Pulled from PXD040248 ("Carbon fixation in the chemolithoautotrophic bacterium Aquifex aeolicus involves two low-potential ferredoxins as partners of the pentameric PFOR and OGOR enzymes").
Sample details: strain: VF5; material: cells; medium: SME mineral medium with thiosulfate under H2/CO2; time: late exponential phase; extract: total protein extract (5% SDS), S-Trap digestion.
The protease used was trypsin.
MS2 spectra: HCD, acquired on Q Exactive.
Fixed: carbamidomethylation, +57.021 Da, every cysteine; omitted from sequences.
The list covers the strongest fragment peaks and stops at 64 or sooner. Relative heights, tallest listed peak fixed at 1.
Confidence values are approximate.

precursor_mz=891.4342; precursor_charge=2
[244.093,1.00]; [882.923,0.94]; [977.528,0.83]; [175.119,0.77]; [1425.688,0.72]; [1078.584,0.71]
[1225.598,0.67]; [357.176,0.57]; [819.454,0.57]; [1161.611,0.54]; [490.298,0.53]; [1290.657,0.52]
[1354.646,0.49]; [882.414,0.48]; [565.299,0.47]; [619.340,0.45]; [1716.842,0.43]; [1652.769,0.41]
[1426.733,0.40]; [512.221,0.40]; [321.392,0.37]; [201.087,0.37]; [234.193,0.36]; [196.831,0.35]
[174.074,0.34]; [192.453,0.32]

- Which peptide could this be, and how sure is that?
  {"QDIAEM[Oxidation]TGTTVETTIR": "99%"}

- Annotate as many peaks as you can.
  244.093 → b2+
882.923 → precursor-NH3++
977.528 → y9+
175.119 → y1+
1425.688 → y13+
1225.598 → y11+
357.176 → b3+
819.454 → y7+
1161.611 → y11-CH4SO+
490.298 → y4+
1290.657 → y12-CH4SO+
1354.646 → y12+
619.340 → y5+
201.087 → internal AE

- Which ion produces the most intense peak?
  m/z 244.093 = b2+; the first 2 residues (QD), charge 1+.